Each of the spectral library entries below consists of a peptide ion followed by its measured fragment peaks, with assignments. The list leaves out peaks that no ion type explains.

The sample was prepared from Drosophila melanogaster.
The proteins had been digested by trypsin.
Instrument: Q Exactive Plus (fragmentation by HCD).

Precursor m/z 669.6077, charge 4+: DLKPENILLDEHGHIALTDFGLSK
201.124 27 a2
229.118 12 b2
234.145 15 y2
404.251 11 y4
454.229 10 internal-PENI
551.320 23 y5
666.348 19 y6
680.325 12 b6-NH3
697.350 58 b6
753.891 11 y14-H2O^2
767.393 34 y7
773.737 13 y21^3
806.418 46 b14^2
810.435 65 b7
820.408 44 y15^2
876.950 100 y16^2
880.481 30 y8
898.476 12 b16^2
923.519 12 b8
933.494 33 y17^2
951.515 29 y9
Match confidence: 0.99

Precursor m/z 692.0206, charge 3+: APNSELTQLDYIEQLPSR
169.097 7 b2
175.119 23 y1
197.129 8 internal-LT-H2O
201.123 16 internal-LD-CO
212.103 9 internal-PN
215.139 17 internal-LT
229.119 12 internal-LD
243.134 11 internal-EL
249.160 20 internal-YI-CO
277.155 13 internal-YI
342.178 6 y3-NH3
357.178 7 internal-QLD
359.204 68 y3
472.289 28 y4
499.216 7 b5
600.347 44 y5
612.300 16 b6
695.333 10 b7-H2O
711.377 9 y6-H2O
713.349 8 b7
729.390 100 y6
841.404 23 b8
842.475 34 y7
954.484 6 b9
1005.537 19 y8
1069.517 49 b10
1120.565 18 y9
1232.580 16 b11
Match confidence: 0.99

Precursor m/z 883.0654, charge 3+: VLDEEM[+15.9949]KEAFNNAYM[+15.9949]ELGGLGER
185.165 36 a2
213.160 16 b2
361.183 23 y3
531.289 25 y5
570.771 15 y10^2
588.310 100 y6
701.395 47 y7
718.824 12 b12^2
754.342 36 b13^2
830.437 62 y8
913.475 26 y9-CH4SO
977.472 61 y9
990.446 11 b8
1031.475 76 y18^2
1061.475 18 b9
1076.538 23 y10-CH4SO
1140.537 64 y10
1208.554 13 b10
1211.575 19 y11
1218.030 21 y21^2
1325.608 13 y12
Match confidence: 0.90

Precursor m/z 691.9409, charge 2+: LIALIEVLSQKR
175.119 67 y1
199.181 83 a2
227.175 86 b2
298.213 100 b3
383.302 26 a4
411.297 53 b4
486.797 19 y8^2
518.304 28 y4
543.338 28 y9^2
578.856 69 y10^2
631.387 40 y5
730.455 42 y6
859.499 95 y7
972.584 83 y8
1085.669 29 y9
1156.703 59 y10
Match confidence: 0.99